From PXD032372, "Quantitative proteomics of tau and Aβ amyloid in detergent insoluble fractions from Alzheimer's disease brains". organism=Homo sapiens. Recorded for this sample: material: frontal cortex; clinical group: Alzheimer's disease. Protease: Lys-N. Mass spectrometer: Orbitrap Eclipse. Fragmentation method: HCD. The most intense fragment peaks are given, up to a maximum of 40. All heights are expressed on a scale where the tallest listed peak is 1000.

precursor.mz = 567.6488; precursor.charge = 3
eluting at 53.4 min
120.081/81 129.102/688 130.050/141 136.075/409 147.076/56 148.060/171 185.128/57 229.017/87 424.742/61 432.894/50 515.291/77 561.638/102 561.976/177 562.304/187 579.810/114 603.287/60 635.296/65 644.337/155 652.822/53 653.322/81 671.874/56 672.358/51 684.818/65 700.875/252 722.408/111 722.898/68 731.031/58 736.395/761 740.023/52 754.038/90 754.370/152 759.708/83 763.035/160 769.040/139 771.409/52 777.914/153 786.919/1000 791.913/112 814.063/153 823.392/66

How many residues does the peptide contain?
The peptide has 14 residues.

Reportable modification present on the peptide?
Modifications to report: none.

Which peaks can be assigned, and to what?
  148.060 y1 +E
  515.291 y8(2+)
  579.810 y9(2+) +E
  644.337 y10(2+) +E
  700.875 y11(2+) +L
  736.395 y12(2+) +A
  786.919 y13(2+) +T
  672.358 b6
  130.050 y1-H2O
  771.409 y6-NH3
  777.914 y13-H2O(2+)
  561.638 p-H2O(3+)
  561.976 p-NH3(3+)
  185.128 internal AL

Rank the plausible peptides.
KTALEEQLSRLQRE
Estimated confidence: 0.99

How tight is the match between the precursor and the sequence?
A theoretical m/z of 567.6478 puts the error at +1.7 ppm.